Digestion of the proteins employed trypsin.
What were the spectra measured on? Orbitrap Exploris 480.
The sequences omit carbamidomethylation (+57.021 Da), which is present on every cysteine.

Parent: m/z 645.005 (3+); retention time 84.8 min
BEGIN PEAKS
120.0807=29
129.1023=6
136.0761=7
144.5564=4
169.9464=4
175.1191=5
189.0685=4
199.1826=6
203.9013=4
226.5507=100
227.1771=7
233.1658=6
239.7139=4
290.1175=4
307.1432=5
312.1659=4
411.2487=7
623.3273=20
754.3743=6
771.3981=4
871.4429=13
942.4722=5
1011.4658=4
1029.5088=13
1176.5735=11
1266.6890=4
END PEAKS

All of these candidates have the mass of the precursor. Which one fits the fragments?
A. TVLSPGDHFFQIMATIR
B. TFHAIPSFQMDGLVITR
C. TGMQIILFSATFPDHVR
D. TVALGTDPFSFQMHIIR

Choice C (TGMQIILFSATFPDHVR). Matching b and y ions: 1 for A, 3 for B, 9 for C and 1 for D.

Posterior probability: 99%
Interpreted peaks: 120.0807 F immonium | 175.1191 y1 | 290.1175 b3 | 312.1659 y5^2 | 411.2487 y3 | 623.3273 y5 | 871.4429 y7 | 942.4722 y8 | 1029.5088 y9 | 1176.5735 y10